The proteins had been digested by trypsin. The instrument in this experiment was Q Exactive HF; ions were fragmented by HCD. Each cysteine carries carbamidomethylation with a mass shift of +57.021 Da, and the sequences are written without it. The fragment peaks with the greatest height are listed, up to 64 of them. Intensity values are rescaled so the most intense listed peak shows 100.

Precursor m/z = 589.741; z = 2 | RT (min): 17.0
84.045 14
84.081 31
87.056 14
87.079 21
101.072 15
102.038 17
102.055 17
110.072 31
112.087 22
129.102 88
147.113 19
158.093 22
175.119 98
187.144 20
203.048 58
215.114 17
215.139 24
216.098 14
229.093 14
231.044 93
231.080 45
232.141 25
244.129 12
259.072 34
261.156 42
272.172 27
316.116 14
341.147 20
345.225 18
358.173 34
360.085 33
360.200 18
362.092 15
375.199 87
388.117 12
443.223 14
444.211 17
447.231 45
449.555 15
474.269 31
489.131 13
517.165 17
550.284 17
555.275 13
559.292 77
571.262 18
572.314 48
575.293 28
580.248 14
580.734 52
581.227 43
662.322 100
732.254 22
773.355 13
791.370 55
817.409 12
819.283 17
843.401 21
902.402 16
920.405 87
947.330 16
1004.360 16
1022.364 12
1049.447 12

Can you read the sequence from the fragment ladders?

The neutral mass of the precursor (m/z 589.741, 2+) is 1177.467 Da.

y ladder, starting at 19.018 for water plus a proton, read from the C-terminus:
y1 175.119: +156.101 = R
y2 232.141: +57.022 = G
y3 360.200: +128.059 = Q
y4 447.231: +87.031 = S
y5 575.293: +128.062 = Q
y6 662.322: +87.029 = S
y7 791.370: +129.048 = E
y8 920.405: +129.035 = E
Taking the last y ion from MH+ leaves 258.07 = perhaps E + E

From a start of one proton (1.007), the b ions read from the N-terminal end:
b(n) 259.072: +258.065 = a gap (residues unknown)
b(n) 388.117: +129.045 = E
b(n) 517.165: +129.048 = E
b(n) 732.254: +215.089 = possibly N + T, or Q + S
b(n) 819.283: +87.029 = S
b(n) 947.330: +128.047 = Q
b(n) 1004.360: +57.030 = G
Remainder from the last b ion to MH+ minus water: 156.10 = R

These steps get as far as [258.065]EESQSQGR, leaving the gaps open.

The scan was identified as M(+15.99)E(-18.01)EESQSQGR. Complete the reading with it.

M(+15.99)E(-18.01) weighs 258.067, for the gap of 258.065.
Calculated mass 1177.467 Da; observed 1177.467 Da.

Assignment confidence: 90%
Assigned peaks: 175.12 is y1 +R | 232.14 is y2 +G | 360.20 is y3 +Q | 447.23 is y4 +S | 575.29 is y5 +Q | 662.32 is y6 +S | 791.37 is y7 +E | 920.41 is y8 +E | 259.07 is b2 +M(+15.99)E(-18.01) | 388.12 is b3 +E | 517.17 is b4 +E | 732.25 is b6 +SQ | 819.28 is b7 +S | 947.33 is b8 +Q | 1004.36 is b9 +G | 158.09 is y1-NH3 | 215.11 is y2-NH3 | 773.36 is y7-H2O | 902.40 is y8-H2O | 231.08 is a2 | 580.73 is precursor-H2O++ | 581.23 is precursor-NH3++ | 216.10 is internal SQ | 84.05 is immonium E-H2O | 101.07 is immonium Q | 102.06 is immonium E | 112.09 is immonium R-NH3